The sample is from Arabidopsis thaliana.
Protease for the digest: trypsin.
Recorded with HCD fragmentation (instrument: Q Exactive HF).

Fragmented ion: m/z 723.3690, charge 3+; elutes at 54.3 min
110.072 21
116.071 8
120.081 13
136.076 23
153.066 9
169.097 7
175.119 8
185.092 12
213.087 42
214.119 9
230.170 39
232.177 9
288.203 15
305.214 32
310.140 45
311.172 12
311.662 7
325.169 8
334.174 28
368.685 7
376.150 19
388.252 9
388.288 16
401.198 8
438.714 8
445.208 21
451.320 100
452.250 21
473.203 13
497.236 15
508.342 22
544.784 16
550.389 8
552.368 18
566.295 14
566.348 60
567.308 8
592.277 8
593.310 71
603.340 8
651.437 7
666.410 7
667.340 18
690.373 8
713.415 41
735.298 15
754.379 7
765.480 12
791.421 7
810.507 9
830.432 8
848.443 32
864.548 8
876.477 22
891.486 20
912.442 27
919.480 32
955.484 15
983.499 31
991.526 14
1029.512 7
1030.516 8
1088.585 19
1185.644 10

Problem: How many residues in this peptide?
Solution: 14 amino acid residues.

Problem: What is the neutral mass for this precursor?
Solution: 2167.085 Da, i.e. (m/z − 1.00728) × 3.

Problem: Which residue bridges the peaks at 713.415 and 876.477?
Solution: gap=163.062; residue=tyrosine (Y); residue mass=163.063

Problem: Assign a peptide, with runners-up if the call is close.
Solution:
1) (tmtpro)-M(ox)NTSTGAPPDYFDK(tmtpro) [almost certain, 99%]

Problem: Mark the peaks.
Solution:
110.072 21 ?
116.071 8 ?
120.081 13 immonium F
136.076 23 immonium Y
153.066 9 ?
169.097 7 ?
175.119 8 ?
185.092 12 ?
213.087 42 ?
214.119 9 ?
230.170 39 ?
232.177 9 ?
288.203 15 ?
305.214 32 whole tag
310.140 45 internal PPD
311.172 12 ?
311.662 7 ?
325.169 8 ?
334.174 28 ?
368.685 7 ?
376.150 19 internal PDY
388.252 9 ?
388.288 16 ?
401.198 8 ?
438.714 8 ?
445.208 21 ?
451.320 100 y(1)
452.250 21 b(1)
473.203 13 internal PPDY
497.236 15 ?
508.342 22 ?
544.784 16 y(6)++
550.389 8 ?
552.368 18 ?
566.295 14 b(2)
566.348 60 y(2)
567.308 8 ?
592.277 8 ?
593.310 71 y(7)++
603.340 8 b(3)-CH4SO
651.437 7 ?
666.410 7 ?
667.340 18 b(3)
690.373 8 b(4)-CH4SO
713.415 41 y(3)
735.298 15 internal PPDYFD
754.379 7 b(4)
765.480 12 ?
791.421 7 b(5)-CH4SO
810.507 9 ?
830.432 8 ?
848.443 32 b(6)-CH4SO
864.548 8 ?
876.477 22 y(4)
891.486 20 ?
912.442 27 b(6)
919.480 32 b(7)-CH4SO
955.484 15 ?
983.499 31 ?
991.526 14 ?
1029.512 7 ?
1030.516 8 ?
1088.585 19 ?
1185.644 10 ?